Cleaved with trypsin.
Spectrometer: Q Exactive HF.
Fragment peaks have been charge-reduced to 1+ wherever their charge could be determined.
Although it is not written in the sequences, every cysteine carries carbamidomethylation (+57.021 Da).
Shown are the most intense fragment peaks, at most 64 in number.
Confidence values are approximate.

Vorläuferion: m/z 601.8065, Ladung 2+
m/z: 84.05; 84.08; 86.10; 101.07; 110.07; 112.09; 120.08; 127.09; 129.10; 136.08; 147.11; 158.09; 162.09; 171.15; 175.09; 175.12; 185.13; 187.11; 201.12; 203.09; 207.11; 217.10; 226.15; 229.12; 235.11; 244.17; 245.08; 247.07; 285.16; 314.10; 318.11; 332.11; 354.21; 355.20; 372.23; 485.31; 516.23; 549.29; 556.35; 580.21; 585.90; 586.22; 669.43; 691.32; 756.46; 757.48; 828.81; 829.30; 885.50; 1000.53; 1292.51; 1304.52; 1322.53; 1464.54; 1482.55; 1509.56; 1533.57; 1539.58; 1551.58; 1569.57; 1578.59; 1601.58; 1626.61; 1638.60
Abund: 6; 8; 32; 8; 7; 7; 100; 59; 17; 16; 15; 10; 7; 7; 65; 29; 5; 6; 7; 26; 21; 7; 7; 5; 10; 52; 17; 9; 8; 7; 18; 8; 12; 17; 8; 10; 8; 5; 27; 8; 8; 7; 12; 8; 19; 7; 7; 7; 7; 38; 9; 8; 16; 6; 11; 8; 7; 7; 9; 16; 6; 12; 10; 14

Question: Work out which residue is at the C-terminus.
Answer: Lysine (K)

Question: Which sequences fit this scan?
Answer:
#1 AMDESLALQPK (confidence 99%)

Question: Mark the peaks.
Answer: a2 (175.09), y2 (244.17), y9 (1000.53), imm L/I (86.10), y5 (556.35), b2 (203.09), y7 (756.46), b3 (318.11), y1-H2O (129.10), y3-NH3 (355.20), y1 (147.11), y3-H2O (354.21), y6 (669.43), y4 (485.31), y3 (372.23), int DES (332.11), imm Q (101.07), imm K-NH3 (84.08), y2-H2O (226.15), int DES-H2O (314.10), y8 (885.50), imm E-H2O (84.05)

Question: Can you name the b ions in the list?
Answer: b2 and b3.

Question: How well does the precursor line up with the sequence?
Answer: The m/z should be 601.8079 in theory, so the error is -2.3 ppm.